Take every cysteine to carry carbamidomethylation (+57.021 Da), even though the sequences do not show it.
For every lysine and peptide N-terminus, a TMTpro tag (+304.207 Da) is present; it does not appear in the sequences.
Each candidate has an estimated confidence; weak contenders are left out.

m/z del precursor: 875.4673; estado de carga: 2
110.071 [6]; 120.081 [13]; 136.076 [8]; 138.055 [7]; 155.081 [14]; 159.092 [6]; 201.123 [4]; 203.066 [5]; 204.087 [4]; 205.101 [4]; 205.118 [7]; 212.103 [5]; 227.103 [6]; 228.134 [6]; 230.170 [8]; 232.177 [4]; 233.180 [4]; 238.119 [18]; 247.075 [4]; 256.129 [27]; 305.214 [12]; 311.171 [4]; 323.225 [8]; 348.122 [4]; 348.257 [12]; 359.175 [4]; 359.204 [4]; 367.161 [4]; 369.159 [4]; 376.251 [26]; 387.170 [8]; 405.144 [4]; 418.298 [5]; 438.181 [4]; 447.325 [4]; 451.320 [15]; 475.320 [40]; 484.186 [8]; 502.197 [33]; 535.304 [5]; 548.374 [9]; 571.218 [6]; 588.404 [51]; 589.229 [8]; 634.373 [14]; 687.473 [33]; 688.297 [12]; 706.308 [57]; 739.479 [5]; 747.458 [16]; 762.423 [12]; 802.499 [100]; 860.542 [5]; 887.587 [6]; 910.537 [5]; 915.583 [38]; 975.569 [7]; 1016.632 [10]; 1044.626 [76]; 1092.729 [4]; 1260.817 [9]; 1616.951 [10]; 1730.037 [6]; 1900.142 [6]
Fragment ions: y2 205.118; y7 706.308; b1 376.251; b2 475.320; b3 588.404; b4 687.473; b5 802.499; b6 915.583; b7 1044.626; y7-H2O 688.297; a1 348.257; a2 447.325; a6 887.587; a7 1016.632; PG internal 155.081; DS internal 203.066; EP internal 227.103; PGT-H2O internal 238.119; MD internal 247.075; PGT internal 256.129; TMD internal 348.122; PGTM internal 387.170; GTMD internal 405.144; PGTMD internal 502.197; PGTMDS internal 589.229; tag ion 305.214
Suggested sequence: AVLVDLEPGTMDSV
Confidence in the match: confident
PTMs: only the fixed ones
Monoisotopic mass: 1748.9191 Da
Bond coverage: 8 of 13
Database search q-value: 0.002
Precursor neutral mass: 1748.920 Da
Order not fixed by the main ion series: P8-D12, S13-V14

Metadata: Sample organism: Rattus norvegicus. Sample details: material: hippocampus; time: aged (70 weeks old at start); tmt mix: ethanol gavage and water gavage rats; fraction: 19. Protease used: trypsin. Acquisition was done on Q Exactive HF.